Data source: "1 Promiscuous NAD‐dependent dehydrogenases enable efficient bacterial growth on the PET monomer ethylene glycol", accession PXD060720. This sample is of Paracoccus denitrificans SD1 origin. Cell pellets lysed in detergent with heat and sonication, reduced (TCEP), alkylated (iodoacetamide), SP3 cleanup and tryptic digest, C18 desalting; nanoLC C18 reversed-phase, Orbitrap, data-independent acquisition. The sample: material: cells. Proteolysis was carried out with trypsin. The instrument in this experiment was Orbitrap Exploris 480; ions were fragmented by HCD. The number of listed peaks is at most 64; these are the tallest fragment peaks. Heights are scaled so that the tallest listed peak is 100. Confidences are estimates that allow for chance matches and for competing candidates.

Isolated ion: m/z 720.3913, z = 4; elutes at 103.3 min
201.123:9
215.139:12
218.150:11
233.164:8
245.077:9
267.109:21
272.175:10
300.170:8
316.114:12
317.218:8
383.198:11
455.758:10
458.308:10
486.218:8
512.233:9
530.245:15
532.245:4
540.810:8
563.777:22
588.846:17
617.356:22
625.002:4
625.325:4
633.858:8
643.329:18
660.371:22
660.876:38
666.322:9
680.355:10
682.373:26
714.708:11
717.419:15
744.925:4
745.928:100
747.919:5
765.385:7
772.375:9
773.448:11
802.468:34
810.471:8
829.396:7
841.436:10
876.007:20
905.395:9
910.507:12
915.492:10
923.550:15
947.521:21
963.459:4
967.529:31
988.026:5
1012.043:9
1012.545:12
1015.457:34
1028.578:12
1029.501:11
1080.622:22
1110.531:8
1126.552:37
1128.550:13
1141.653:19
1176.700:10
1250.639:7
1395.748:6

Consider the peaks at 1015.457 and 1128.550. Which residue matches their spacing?
The match is leucine or isoleucine (L/I): gap 113.093, residue mass 113.084.

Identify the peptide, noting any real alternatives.
TLDEAIEGADLFLGLSGPGVLKPHMVAK
Confidence in the match: 99%
Alternatives: none in contention

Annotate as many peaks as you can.
201.123 (y2-NH3+), 215.139 (b2+), 218.150 (y2+), 245.077 (internal DE), 316.114 (internal DEA), 317.218 (y3+), 512.233 (b5-H2O+), 530.245 (b5+), 588.846 (y11++), 617.356 (y12++), 625.325 (b6-H2O+), 643.329 (b6+), 660.371 (y19+++), 660.876 (y13++), 682.373 (y6+), 717.419 (y14++), 745.928 (y15++), 772.375 (b7+), 802.468 (y16++), 810.471 (y7+), 829.396 (b8+), 876.007 (y17++), 923.550 (y8+), 1015.457 (b10+), 1110.531 (b11-H2O+), 1128.550 (b11+), 1176.700 (y11+)

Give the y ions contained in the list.
y2, y3, y6, y7, y8, y11, y12, y13, y14, y15, y16, y17 and y19.

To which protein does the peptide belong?
Malate dehydrogenase (Oxaloacetate-decarboxylating) (NADP(+))., Phosphate acetyltransferase (Pden_2224, A1B472), residues 252 to 279.

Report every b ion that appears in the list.
b2, b5, b6, b7, b8, b10 and b11.

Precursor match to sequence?
The error is +1.8 ppm, given a calculated m/z of 720.3900.